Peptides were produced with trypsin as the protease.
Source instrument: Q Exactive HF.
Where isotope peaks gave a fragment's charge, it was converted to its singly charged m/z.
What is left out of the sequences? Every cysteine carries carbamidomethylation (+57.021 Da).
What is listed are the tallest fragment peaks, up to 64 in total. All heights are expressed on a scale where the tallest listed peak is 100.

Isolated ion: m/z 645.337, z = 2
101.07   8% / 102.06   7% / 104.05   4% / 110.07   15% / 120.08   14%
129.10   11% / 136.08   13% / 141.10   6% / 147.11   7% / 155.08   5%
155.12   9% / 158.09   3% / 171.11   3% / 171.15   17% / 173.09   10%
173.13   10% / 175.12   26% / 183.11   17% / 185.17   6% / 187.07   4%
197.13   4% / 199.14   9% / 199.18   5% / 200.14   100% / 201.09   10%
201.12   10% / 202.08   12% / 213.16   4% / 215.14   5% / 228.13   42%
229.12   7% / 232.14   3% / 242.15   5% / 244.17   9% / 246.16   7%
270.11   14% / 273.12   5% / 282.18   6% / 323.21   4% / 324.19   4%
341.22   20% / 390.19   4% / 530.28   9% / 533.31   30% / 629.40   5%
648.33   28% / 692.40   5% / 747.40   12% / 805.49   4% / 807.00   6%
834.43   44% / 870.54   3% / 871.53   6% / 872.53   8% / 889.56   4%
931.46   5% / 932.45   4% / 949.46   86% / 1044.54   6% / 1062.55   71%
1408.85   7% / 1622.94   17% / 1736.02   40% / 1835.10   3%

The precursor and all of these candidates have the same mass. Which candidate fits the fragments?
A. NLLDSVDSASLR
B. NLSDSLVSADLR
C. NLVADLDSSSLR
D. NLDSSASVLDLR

The answer is NLLDSVDSASLR, option A. Number of matched b and y ions: 9 for A, 3 for B, 3 for C and 3 for D.

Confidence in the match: secure
Identified fragments: 158.09: y1-NH3 | 173.13: internal SL-CO | 175.12: y1 | 183.11: internal SL-H2O | 200.14: a2 | 201.12: internal SL | 228.13: b2 | 229.12: internal LD | 323.21: b3-H2O | 324.19: b3-NH3 | 341.22: b3 | 533.31: y5 | 648.33: y6 | 747.40: y7 | 834.43: y8 | 931.46: y9-H2O | 949.46: y9 | 1044.54: y10-H2O | 1062.55: y10